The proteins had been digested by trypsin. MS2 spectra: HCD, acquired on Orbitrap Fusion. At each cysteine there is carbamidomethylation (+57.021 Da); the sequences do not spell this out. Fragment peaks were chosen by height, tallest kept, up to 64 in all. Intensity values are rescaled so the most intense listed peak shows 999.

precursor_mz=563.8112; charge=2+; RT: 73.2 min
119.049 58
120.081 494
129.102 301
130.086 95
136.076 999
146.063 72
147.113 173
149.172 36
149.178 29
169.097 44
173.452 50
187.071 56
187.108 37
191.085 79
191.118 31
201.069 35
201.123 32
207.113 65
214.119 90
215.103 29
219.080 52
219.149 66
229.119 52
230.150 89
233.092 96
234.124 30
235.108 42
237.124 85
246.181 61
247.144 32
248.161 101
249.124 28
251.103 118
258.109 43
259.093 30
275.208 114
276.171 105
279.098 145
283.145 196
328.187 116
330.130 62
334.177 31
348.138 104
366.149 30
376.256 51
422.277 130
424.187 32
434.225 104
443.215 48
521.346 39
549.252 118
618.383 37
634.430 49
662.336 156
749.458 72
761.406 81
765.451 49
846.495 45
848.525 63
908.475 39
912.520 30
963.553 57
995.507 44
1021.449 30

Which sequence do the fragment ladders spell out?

The precursor ion (m/z 563.8112, charge 2+) has a neutral mass of 1125.608 Da.

y ions in order from the C-terminus, measured from water plus a proton (19.018):
y1 147.113: +128.095 = K
y2 275.208: +128.095 = K
y3 422.277: +147.069 = F
y4 521.346: +99.069 = V
y5 634.430: +113.084 = L/I
y6 749.458: +115.028 = D
y7 848.525: +99.067 = V
y8 963.553: +115.028 = D
Last y ion to MH+: 163.06 = Y

The peptide assignment is YDVDLVFKK, for which the calculated mass is 1125.607 Da. The masses do not tell L from I, so that choice is not read from the ladders.

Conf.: 99%
Peak identities: 147.113 (y1 +K), 275.208 (y2 +K), 422.277 (y3 +F), 521.346 (y4 +V), 634.430 (y5 +L), 749.458 (y6 +D), 848.525 (y7 +V), 963.553 (y8 +D), 279.098 (b2 +YD), 129.102 (y1-H2O), 130.086 (y1-NH3), 251.103 (a2), 187.108 (int. DV-CO), 201.123 (int. DL-CO), 215.103 (int. DV), 219.149 (int. VF-CO), 229.119 (int. DL), 247.144 (int. VF), 276.171 (int. FK), 328.187 (int. VDL), 330.130 (int. DVD), 443.215 (int. DVDL), 120.081 (F immonium), 136.076 (Y immonium)
Likely also present: MSFVLDGETK, 2+, precursor 563.78. Ions: 219.080 (b2), 248.161 (y2), 366.149 (b3), 434.225 (y4), 549.252 (y5), 662.336 (y6), 761.406 (y7), 908.475 (y8), 995.507 (y9)